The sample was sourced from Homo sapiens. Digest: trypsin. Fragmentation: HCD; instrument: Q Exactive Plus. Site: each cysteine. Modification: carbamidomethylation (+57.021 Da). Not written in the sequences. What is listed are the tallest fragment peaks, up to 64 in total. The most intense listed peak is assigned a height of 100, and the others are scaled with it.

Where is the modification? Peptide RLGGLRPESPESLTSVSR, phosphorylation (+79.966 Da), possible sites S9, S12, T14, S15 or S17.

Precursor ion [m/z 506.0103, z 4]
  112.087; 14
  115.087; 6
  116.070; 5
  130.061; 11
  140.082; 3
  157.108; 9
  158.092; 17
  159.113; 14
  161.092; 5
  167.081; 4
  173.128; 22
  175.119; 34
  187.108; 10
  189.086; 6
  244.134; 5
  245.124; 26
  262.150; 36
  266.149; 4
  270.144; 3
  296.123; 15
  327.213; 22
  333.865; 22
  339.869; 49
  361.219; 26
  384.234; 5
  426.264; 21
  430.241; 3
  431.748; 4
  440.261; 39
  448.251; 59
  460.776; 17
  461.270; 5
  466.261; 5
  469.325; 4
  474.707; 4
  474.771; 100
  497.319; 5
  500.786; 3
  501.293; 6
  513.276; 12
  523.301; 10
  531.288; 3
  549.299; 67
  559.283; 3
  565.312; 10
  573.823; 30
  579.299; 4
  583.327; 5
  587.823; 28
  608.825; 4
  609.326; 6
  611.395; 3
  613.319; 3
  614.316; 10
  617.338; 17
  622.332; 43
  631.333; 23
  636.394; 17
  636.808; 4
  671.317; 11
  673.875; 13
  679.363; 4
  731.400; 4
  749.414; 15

Take b11++ at 636.808 and y7 at 749.414: this evidence fits S9 and not S12. ion(s): y5 at 549.299, b11++ at 636.808 and y7 at 749.414 | fits: S9 | does not fit: T14. Supporting ion data: y4 at 448.251, y5 at 549.299 and y7 at 749.414. Fit: S9, not S15. RLGGLRPES(ph)PESLTSVSR, modified at S9.

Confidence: secure, 99%
Peak labels: 112.087 (imm. R-NH3); 157.108 (y1-H2O); 158.092 (y1-NH3); 159.113 (int SV-CO); 161.092 (int TS-CO); 175.119 (y1); 187.108 (int SV); 189.086 (int TS); 245.124 (y2-NH3); 262.150 (y2); 266.149 (y5-H2O++); 327.213 (b3); 361.219 (y3); 384.234 (b4); 430.241 (y4-H2O); 431.748 (b8-NH3++); 440.261 (b8++); 448.251 (y4); 469.325 (a5); 474.771 (b9-H3PO4++); 497.319 (b5); 523.301 (b10-H3PO4++); 531.288 (y5-H2O); 549.299 (y5); 587.823 (b11-H3PO4++); 631.333 (b12-H3PO4++); 636.394 (b6-NH3); 636.808 (b11++); 671.317 (b12-H2O++); 731.400 (y7-H2O); 749.414 (y7)